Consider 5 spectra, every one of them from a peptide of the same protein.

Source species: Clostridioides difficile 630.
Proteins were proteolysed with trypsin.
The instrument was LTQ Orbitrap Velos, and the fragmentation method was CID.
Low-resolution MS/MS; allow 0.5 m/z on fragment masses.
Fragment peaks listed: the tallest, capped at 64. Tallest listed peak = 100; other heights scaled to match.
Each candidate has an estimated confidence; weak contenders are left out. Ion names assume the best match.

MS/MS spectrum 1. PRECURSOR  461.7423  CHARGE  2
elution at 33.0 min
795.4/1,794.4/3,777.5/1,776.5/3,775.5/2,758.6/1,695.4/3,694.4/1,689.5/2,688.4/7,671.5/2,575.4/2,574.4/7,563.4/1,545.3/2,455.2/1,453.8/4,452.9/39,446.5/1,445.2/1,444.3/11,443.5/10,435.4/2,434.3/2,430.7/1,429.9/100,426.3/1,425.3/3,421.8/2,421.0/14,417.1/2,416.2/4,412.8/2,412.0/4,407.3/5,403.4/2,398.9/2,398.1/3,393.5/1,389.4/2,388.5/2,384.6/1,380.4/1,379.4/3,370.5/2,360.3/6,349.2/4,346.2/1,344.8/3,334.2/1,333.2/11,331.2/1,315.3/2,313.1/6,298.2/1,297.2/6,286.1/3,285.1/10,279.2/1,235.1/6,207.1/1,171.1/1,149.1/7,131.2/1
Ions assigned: b(2) at 235.1, y(2)-H2O at 285.1, y(6)++ at 344.8, b(3) at 349.2, y(3) at 360.3, y(4)-NH3 at 444.3, precursor-H2O++ at 452.9, y(5) at 574.4, y(5) iso1 at 575.4, y(6) at 688.4, y(6) iso1 at 689.5, y(7) at 775.5, b(7) at 776.5, b(7) iso1 at 777.5
Potential peptides:
- M[Oxidation]SNLTGRK | near certain

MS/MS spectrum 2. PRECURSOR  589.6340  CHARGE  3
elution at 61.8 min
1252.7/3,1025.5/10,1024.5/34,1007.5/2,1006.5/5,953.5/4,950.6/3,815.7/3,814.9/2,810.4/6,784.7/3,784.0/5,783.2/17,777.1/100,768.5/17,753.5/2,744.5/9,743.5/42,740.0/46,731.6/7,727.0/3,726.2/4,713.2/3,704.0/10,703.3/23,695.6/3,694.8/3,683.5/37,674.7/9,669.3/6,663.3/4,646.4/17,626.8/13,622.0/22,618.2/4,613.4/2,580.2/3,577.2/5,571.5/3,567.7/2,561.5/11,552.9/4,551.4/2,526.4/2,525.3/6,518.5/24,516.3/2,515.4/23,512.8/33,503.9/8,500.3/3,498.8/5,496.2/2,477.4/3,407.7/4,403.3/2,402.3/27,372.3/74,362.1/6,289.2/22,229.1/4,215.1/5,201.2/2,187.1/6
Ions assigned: a(2) at 187.1, y(3) at 289.2, b(3) at 362.1, y(7)++ at 372.3, y(4) at 402.3, y(4) iso1 at 403.3, y(8)++ at 407.7, b(8)++ at 477.4, b(9)++ at 512.8, y(5) at 515.4, y(5) iso1 at 516.3, y(14)+++ at 518.5, b(4) at 525.3, b(4) iso1 at 526.4, b(10)++ at 561.5, y(12)++ at 622.0, b(11)++ at 626.8, y(6) at 646.4, b(12)-H2O++ or b(12)-NH3++ at 674.7, b(12)++ at 683.5, y(13)++ at 703.3, b(13)++ at 740.0, y(7) at 743.5, y(7) iso1 at 744.5, y(14)++ at 777.1, b(8) at 953.5, b(9)-H2O at 1006.5, b(9) at 1024.5, b(9) iso1 at 1025.5, b(11) at 1252.7
Potential peptides:
- DVFYGKENAPMIIGGR | near certain

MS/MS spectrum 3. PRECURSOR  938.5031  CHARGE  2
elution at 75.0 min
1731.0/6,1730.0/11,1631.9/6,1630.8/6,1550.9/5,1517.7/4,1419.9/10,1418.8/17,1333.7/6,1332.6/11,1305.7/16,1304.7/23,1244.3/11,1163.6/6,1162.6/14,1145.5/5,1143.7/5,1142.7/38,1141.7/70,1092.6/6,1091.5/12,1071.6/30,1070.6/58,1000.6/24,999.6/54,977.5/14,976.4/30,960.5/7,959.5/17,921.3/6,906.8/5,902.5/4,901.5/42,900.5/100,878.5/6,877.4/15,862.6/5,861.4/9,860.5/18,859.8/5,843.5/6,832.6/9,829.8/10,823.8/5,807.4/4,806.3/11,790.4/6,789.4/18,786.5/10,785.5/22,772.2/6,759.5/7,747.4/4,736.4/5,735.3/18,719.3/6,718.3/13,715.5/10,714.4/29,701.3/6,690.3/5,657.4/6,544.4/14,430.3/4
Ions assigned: y(4) at 430.3, y(5) at 544.4, y(6) at 657.4, y(7) at 714.4, y(7) iso1 at 715.5, b(6)-NH3 at 718.3, b(6)-NH3 iso1 at 719.3, b(6) at 735.3, b(6) iso1 at 736.4, y(8) at 785.5, y(8) iso1 at 786.5, b(7)-NH3 at 789.4, b(7)-NH3 iso1 at 790.4, b(7) at 806.3, b(7) iso1 at 807.4, y(16)++ at 832.6, b(8)-NH3 at 860.5, b(8)-NH3 iso1 at 861.4, b(8) at 877.4, b(8) iso1 at 878.5, y(9) at 900.5, y(9) iso1 at 901.5, b(9)-NH3 at 959.5, b(9)-NH3 iso1 at 960.5, b(9) at 976.4, b(9) iso1 at 977.5, y(10) at 999.6, y(10) iso1 at 1000.6, y(11) at 1070.6, y(11) iso1 at 1071.6, b(10) at 1091.5, b(10) iso1 at 1092.6, y(12) at 1141.7, y(12) iso1 at 1142.7, b(11)-NH3 at 1145.5, b(11) at 1162.6, b(11) iso1 at 1163.6, y(13) at 1304.7, y(13) iso1 at 1305.7, b(13) at 1332.6, b(13) iso1 at 1333.7, y(14) at 1418.8, y(14) iso1 at 1419.9, b(15) at 1517.7, b(16) at 1630.8, b(16) iso1 at 1631.9, b(17) at 1730.0, b(17) iso1 at 1731.0
Potential peptides:
- IVNMNYAAVDAGINALVK | near certain

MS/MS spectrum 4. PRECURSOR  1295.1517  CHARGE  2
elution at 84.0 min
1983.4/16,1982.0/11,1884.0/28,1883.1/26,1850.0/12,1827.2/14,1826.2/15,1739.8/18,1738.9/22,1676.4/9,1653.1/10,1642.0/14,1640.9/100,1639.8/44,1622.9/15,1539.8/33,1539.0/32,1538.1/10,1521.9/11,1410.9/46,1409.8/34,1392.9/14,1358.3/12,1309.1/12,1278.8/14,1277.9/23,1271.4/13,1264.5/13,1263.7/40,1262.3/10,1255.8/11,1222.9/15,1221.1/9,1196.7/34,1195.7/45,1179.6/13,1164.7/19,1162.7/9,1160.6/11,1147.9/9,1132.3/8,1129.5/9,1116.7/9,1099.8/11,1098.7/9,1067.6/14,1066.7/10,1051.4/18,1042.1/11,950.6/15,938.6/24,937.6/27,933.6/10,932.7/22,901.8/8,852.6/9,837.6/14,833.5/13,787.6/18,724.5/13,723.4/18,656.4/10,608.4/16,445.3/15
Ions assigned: y(4) at 445.3, y(5) at 608.4, y(6) at 723.4, b(8)-H2O at 833.5, y(8) at 937.6, b(9) at 950.6, y(9) at 1066.7, b(11)-H2O at 1162.7, y(10) at 1195.7, y(10) iso1 at 1196.7, b(12)-H2O at 1263.7, y(12) at 1409.8, y(13) at 1539.0, y(14) at 1639.8, y(15) at 1738.9, y(15) iso1 at 1739.8, y(17) at 1883.1, y(17) iso1 at 1884.0, b(18) at 1982.0
Potential peptides:
- YVLIAM[Oxidation]GSVTETIEETIDYLNAK | near certain

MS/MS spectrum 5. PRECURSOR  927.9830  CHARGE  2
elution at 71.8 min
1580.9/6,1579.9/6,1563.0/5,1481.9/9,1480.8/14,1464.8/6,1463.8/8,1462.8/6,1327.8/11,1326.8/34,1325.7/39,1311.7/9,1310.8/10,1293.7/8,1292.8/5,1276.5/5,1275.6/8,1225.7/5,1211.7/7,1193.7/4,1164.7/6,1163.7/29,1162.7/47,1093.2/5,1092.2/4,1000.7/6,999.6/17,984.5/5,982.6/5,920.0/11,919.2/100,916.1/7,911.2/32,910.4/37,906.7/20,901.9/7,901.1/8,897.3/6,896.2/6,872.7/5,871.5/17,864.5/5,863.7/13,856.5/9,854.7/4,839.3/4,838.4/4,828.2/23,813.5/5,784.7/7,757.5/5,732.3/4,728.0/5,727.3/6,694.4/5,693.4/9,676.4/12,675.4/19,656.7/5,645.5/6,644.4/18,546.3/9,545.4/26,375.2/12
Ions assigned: y(3) at 375.2, y(5) at 545.4, y(5) iso1 at 546.3, y(6) at 644.4, y(6) iso1 at 645.5, b(6)-H2O at 675.4, b(6) at 693.4, b(6) iso1 at 694.4, y(7) at 757.5, y(13)++ at 784.7, y(14)++ at 828.2, b(7)-H2O at 838.4, b(7)-NH3 at 839.3, b(7) at 856.5, y(15)++ at 863.7, y(8) at 871.5, y(8) iso1 at 872.7, precursor-H2O++ at 919.2, y(9)-NH3 at 982.6, b(8) at 984.5, y(9) at 999.6, y(9) iso1 at 1000.7, y(10) at 1162.7, y(10) iso1 at 1163.7, b(10)-H2O at 1193.7, b(10) at 1211.7, b(11)-H2O at 1292.8, b(11)-NH3 at 1293.7, b(11) at 1310.8, b(11) iso1 at 1311.7, y(11) at 1325.7, y(11) iso1 at 1326.8, b(13)-H2O at 1462.8, b(13)-NH3 at 1463.8, b(13)-NH3 iso1 at 1464.8, b(13) at 1480.8, b(13) iso1 at 1481.9, b(14)-NH3 at 1563.0, b(14) at 1579.9, b(14) iso1 at 1580.9
Potential peptides:
- EASNKYYQNIVGIVEK | near certain

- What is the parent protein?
  Pyruvate:ferredoxin oxidoreductase (pfo, Q183B6).

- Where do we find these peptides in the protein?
  EASNKYYQNIVGIVEK (230-245), MSNLTGRK (250-257), YVLIAMGSVTETIEETIDYLNAK (271-293), DVFYGKENAPMIIGGR (346-361), IVNMNYAAVDAGINALVK (596-613).

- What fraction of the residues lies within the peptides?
  7%, that is 81 of 1179 residues.